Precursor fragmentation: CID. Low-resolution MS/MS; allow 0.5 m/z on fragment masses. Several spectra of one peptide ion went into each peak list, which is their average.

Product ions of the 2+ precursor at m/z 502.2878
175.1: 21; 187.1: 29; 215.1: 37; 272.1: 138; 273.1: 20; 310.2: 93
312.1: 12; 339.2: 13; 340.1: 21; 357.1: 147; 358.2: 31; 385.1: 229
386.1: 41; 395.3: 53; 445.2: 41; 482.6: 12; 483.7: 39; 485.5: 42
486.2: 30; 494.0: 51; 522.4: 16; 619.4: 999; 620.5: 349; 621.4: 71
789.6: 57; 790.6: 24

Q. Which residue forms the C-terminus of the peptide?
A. R, that is, arginine.

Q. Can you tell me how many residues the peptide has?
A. 9 residues.

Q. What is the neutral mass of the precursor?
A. Mass (neutral) 1002.561 Da, computed as (m/z − 1.00728) × 2.

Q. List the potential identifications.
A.
* DVGIPPHLR, very high, 99%

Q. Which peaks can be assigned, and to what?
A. 175.1 -> y1; 187.1 -> a2; 215.1 -> b2; 272.1 -> b3; 310.2 -> y5²⁺; 357.1 -> a4; 385.1 -> b4; 386.1 -> b4 iso1; 395.3 -> y7²⁺; 619.4 -> y5; 620.5 -> y5 iso1; 789.6 -> y7; 790.6 -> y7 iso1

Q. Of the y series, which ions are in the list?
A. y1, y5 and y7.

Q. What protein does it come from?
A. Lactaldehyde reductase (fucO, P0A9S1), residues 332 to 340.